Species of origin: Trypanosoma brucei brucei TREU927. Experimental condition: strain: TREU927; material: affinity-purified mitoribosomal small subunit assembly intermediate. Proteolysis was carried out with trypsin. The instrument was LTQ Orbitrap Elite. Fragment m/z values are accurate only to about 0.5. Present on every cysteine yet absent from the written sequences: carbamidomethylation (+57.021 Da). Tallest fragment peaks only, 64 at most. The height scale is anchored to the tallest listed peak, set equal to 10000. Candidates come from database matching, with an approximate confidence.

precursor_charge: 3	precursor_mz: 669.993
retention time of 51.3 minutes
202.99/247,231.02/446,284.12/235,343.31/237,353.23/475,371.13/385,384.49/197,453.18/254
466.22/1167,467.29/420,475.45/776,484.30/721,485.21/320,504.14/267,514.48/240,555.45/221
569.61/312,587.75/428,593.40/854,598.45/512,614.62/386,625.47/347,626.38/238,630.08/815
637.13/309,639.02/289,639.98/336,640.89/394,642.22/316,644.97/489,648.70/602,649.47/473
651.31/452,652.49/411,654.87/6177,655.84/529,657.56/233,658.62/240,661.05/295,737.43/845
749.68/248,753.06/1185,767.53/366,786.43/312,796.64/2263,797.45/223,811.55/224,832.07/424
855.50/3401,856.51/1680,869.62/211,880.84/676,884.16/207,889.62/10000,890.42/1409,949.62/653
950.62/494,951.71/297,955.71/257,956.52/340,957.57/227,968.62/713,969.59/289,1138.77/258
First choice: VMWSFVDDYQPSAVVHK (prob. 99%)
Modifications: none
Elemental formula: C93H134N22O26S
Calculated mass: 2006.9560 Da
Backbone bonds with an ion: 7 of 16
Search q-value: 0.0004
Protein match: Kinesin-like protein, putative (Tb11.01.2530, Q383K3)
Taxon: Trypanosoma brucei
Observed mass: 2006.957 Da
Order not fixed by the main ion series: V1-M2, D7-Q10, P11-V15, H16-K17
Peak annotations: 231.02 -> b2 | 284.12 -> y2 | 504.14 -> b4 | 593.40 -> y15^3 | 630.08 -> y11^2 | 651.31 -> b5 | 737.43 -> y7 | 753.06 -> y13^2 | 796.64 -> y14^2 | 889.62 -> y15^2